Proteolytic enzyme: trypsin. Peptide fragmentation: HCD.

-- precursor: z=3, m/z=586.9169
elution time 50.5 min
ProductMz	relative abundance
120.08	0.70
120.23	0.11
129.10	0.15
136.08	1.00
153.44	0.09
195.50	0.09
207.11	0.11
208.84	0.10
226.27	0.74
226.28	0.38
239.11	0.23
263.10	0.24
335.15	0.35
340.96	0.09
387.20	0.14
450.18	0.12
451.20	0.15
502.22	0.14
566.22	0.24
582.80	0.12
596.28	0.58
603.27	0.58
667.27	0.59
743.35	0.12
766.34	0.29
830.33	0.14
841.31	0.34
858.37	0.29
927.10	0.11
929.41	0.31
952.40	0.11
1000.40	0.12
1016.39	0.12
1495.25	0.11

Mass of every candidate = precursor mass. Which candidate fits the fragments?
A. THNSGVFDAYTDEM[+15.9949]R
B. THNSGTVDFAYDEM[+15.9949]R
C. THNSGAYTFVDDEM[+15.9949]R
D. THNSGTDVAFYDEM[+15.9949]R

A fits best.

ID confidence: 99%
What each peak is:
- 451.20: y3 +EM[+15.9949]R
- 566.22: y4 +D
- 667.27: y5 +T
- 830.33: y6 +Y
- 1016.39: y8 +DA
- 239.11: b2 +TH
- 596.28: b6
- 743.35: b7 +F
- 858.37: b8 +D
- 929.41: b9 +A
- 387.20: y3-CH4SO
- 502.22: y4-CH4SO
- 603.27: y5-CH4SO
- 766.34: y6-CH4SO
- 952.40: y8-CH4SO
- 335.15: b3-H2O
- 263.10: int FD
- 120.08: immonium F
- 136.08: immonium Y